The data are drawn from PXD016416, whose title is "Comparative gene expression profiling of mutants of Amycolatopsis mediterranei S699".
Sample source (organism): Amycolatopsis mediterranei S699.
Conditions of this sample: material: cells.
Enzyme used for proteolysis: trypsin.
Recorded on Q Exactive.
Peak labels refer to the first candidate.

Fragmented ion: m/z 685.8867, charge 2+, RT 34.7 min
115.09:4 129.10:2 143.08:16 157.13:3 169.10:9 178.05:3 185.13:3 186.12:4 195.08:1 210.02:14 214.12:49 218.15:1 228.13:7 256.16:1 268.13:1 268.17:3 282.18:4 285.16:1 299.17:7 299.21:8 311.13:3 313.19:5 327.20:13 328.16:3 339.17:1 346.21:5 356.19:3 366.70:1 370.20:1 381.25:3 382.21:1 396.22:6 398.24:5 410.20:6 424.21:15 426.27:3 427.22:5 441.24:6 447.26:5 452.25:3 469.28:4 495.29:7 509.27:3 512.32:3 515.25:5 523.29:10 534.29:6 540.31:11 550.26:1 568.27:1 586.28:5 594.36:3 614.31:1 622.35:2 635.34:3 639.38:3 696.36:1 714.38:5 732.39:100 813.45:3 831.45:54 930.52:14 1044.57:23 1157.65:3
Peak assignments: 218.15 is y2; 346.21 is y4; 447.26 is y5; 534.29 is y6; 635.34 is y7; 732.39 is y8; 366.70 is y8++; 831.45 is y9; 930.52 is y10; 1044.57 is y11; 1157.65 is y12; 143.08 is b2; 214.12 is b3; 327.20 is b4; 441.24 is b5; 540.31 is b6; 639.38 is b7; 129.10 is y1-H2O; 714.38 is y8-H2O; 813.45 is y9-H2O; 424.21 is b5-NH3; 523.29 is b6-NH3; 622.35 is b7-NH3; 115.09 is a2; 186.12 is a3; 299.21 is a4; 512.32 is a6; 157.13 is internal-AL-CO; 185.13 is internal-AL; 228.13 is internal-LN; 256.16 is internal-AAL; 299.17 is internal-ALN; 313.19 is internal-NVV; 398.24 is internal-ALNV; 426.27 is internal-LNVV; 515.25 is internal-PTSTGA
Ranked matches:
1) AAALNVVPTSTGAAK | very strong, 99%
Molecular formula: C59H103N17O20
Mass error: +1.7 ppm
Matched intensity: 81%
Bond coverage: 11 of 14
Source protein: Glyceraldehyde-3-phosphate dehydrogenase (RAM_14220, A0A9R0NVE4)
Measured neutral mass: 1369.759 Da